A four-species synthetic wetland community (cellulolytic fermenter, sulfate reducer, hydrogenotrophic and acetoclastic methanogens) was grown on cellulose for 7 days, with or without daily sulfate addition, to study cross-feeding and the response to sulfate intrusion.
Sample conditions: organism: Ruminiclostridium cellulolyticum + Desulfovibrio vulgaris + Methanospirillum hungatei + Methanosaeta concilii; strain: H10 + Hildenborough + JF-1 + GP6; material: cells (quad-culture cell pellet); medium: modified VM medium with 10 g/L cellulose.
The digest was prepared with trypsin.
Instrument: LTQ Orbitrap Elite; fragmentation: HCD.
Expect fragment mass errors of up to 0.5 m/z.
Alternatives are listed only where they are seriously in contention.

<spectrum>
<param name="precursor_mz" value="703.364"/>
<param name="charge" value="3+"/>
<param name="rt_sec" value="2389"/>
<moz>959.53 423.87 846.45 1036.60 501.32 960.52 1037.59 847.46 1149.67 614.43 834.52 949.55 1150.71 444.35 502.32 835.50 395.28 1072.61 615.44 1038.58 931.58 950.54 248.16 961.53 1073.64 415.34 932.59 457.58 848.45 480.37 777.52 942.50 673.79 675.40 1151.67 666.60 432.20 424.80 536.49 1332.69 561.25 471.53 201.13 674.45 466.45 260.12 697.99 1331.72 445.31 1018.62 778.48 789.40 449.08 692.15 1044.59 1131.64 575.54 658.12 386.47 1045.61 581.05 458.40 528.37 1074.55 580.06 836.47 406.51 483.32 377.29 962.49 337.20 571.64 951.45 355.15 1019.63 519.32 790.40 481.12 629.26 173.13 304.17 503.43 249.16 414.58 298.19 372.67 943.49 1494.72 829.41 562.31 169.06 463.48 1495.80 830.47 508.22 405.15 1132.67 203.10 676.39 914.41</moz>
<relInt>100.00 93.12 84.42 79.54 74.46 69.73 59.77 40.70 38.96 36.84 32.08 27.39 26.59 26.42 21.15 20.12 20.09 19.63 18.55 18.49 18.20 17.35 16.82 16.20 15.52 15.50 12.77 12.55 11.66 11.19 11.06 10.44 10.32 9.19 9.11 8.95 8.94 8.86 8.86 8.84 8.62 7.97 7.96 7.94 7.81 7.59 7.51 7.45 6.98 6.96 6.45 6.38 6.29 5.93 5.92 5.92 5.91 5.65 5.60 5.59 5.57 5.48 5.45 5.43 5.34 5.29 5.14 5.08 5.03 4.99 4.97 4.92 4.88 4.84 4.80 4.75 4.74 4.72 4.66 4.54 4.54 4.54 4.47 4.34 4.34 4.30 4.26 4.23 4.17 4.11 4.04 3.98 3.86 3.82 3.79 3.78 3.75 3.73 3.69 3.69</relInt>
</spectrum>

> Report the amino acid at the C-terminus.
K (lysine).

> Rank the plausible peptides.
RFQENNGLISDGYIGPVTK (prob. 99%)

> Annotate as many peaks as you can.
248.16 y2, 304.17 b2, 395.28 b6++, 423.87 b7++, 432.20 b3, 444.35 y4, 445.31 y4 M+1, 480.37 b8++, 483.32 y5-H2O, 501.32 y5, 502.32 y5 M+1, 561.25 b4, 562.31 b4 M+1, 575.54 y11++, 614.43 y6, 615.44 y6 M+1, 666.60 b12++, 675.40 b5, 676.39 b5 M+1, 777.52 y7, 778.48 y7 M+1, 789.40 b6, 829.41 b7-NH3, 834.52 y8, 835.50 y8 M+1, 846.45 b7, 847.46 b7 M+1, 942.50 b8-NH3, 943.49 b8-NH3 M+1, 949.55 y9, 950.54 y9 M+1, 959.53 b8, 960.52 b8 M+1, 1018.62 y10-H2O, 1019.63 y10-H2O M+1, 1036.60 y10, 1037.59 y10 M+1, 1072.61 b9, 1073.64 b9 M+1, 1149.67 y11, 1150.71 y11 M+1, 1331.72 b12, 1494.72 b13, 1495.80 b13 M+1

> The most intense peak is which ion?
It is b8 at m/z 959.53: the first 8 residues (RFQENNGL), charge 1+.

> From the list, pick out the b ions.
b2, b3, b4, b5, b6, b7, b8, b9, b12 and b13.